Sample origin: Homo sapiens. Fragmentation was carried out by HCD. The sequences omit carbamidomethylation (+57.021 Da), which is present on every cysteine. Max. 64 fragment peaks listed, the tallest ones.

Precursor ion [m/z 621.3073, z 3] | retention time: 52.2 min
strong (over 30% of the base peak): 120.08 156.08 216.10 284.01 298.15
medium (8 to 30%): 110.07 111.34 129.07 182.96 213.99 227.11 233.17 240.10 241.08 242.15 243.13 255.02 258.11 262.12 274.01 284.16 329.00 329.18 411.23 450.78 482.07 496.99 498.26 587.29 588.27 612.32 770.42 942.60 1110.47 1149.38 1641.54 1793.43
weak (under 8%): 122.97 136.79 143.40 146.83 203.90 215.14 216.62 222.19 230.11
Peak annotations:
156.08  y1
227.11  y2
298.15  y3
411.23  y4
498.26  y5
612.32  y6
216.10  b2
329.18  b3
587.29  b5-H2O
588.27  b5-NH3
215.14  LE-CO internal
230.11  QE-CO internal
240.10  QE-H2O internal
242.15  LQ internal
243.13  LE internal
258.11  QE internal
262.12  FN internal
110.07  Imm-H
120.08  Imm-F
First choice: TNLEFLQEQFNSIAAH
Reliability: high
Modifications: none | Chemical formula: C83H124N22O27 | Calculated monoisotopic mass: 1860.9006 Da | Precursor mass error: -0.3 ppm | Cleavages seen: 8 of 15 | Source protein: Large proline-rich protein BAG6 (BAG6, P46379) | Protein positions: 837-852 | Organism: Homo sapiens | Neutral mass: 1860.900 Da | Residues whose order the peaks leave open: T1-N2, E4-F10